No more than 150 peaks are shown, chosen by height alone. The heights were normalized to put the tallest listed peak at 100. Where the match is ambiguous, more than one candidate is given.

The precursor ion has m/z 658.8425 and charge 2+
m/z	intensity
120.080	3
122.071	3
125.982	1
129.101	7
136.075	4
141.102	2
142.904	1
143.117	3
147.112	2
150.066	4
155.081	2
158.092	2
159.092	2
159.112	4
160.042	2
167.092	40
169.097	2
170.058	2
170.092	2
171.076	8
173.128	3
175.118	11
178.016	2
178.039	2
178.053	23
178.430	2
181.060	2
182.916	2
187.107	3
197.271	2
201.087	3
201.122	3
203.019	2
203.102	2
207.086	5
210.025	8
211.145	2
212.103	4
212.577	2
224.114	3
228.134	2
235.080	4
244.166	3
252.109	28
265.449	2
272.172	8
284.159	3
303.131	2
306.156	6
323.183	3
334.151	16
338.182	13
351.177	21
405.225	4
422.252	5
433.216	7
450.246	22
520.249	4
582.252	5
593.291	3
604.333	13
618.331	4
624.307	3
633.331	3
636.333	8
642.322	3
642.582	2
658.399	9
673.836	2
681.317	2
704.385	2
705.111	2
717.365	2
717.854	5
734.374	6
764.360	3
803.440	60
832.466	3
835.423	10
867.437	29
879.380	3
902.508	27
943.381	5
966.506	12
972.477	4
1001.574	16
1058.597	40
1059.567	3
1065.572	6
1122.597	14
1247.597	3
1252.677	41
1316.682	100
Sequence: H[+57.0215]GVVPLATYM[+15.9949]R - 0.65; else [+57.0215]-HGVVPLATYM[+15.9949]R - 0.20
Neutral mass: 1315.670 Da
Identified fragments for the leading candidate: 1316.682: p | 803.440: y7-CH4SO | 167.092: a1 | 1058.597: y10-CH4SO | 867.437: y7 | 252.109: b2 | 902.508: y8-CH4SO | 450.246: b4 | 351.177: b3 | 1001.574: y9-CH4SO | 1122.597: y10 | 966.506: y8 | 175.118: y1 | 1065.572: y9 | 422.252: a4 | 136.075: immonium Y | 323.183: a3 | 224.114: a2 | 832.466: b8 | 158.092: y1-NH3

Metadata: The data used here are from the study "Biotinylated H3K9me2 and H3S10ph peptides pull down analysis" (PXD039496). Sample from Mus musculus. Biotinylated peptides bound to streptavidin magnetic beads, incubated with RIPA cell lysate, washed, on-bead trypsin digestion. Experimental condition: strain: EGFP-SSC cell line; material: spermatogonial stem cell lysate; treatment: H3S10ph peptide bait; time: 48 h differentiation co-culture; extract: biotin-streptavidin peptide pull-down, on-bead digest. The proteins underwent trypsin digestion. Acquisition instrument: Orbitrap Fusion Lumos. Processing: isotope clusters collapsed and converted to charge 1; other peaks left as measured.